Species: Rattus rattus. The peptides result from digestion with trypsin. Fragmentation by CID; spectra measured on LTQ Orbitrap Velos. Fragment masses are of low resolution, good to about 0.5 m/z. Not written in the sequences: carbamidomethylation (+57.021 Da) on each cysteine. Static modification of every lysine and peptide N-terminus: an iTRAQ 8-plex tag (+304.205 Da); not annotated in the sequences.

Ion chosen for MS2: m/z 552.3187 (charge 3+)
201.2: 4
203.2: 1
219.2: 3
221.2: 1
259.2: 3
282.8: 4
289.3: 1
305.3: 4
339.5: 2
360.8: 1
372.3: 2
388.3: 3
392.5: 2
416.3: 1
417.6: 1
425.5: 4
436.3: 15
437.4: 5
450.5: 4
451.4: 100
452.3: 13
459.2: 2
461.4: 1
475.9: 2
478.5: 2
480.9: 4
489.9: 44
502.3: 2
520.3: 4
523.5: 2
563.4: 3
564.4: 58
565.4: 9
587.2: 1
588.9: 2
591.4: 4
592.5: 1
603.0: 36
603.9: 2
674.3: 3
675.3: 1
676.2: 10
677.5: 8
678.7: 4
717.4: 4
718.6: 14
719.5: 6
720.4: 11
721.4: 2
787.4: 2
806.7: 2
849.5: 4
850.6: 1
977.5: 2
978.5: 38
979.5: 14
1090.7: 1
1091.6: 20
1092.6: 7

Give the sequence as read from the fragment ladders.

The neutral mass calculated from the precursor m/z 552.3187 and charge 3+ is 1653.934 Da.

y series, reading in from the C-terminus, initial value water plus a proton (19.018):
y1 451.4: +432.4 = K(+304.21)
y2 564.4: +113.0 = L/I
y3 677.5: +113.1 = L/I
MH+ - last y ion: 977.4 = residues left unassigned

Beginning at a proton (1.007), read the b ions from the N-terminus:
b2 520.3: +519.3 = a mass that would fit N + T, or Q + S, after taking off the terminal +304.21
b3 591.4: +71.1 = A
b4 720.4: +129.0 = E
b5 849.5: +129.1 = E
b6 978.5: +129.0 = E
b7 1091.6: +113.1 = L/I
Last b ion to MH+ minus water: 545.3 = a mass that would fit K(+304.21) + L/I

Result: <519.3>AEEELLK, incomplete where a mass is shown. L is written for L/I.

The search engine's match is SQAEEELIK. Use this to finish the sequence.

The gap of 519.3 is [iTRAQ8plex]-SQ, calculated 519.296.
Whole peptide: calculated 1653.940 Da, measured 1653.934.

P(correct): 0.99
Identified fragments:
451.4	y1
564.4	y2
489.9	b6 2+
978.5	b6
603.0	b8 2+
1091.6	b7
979.5	b6 isotope
452.3	y1 isotope
720.4	b4
565.4	y2 isotope
677.5	y3
1092.6	b7 isotope
520.3	b2
282.8	y2 2+
480.9	b6-H2O 2+
591.4	b3
849.5	b5
425.5	b5 2+
563.4	a3
721.4	b4 isotope
850.6	b5 isotope
592.5	b3 isotope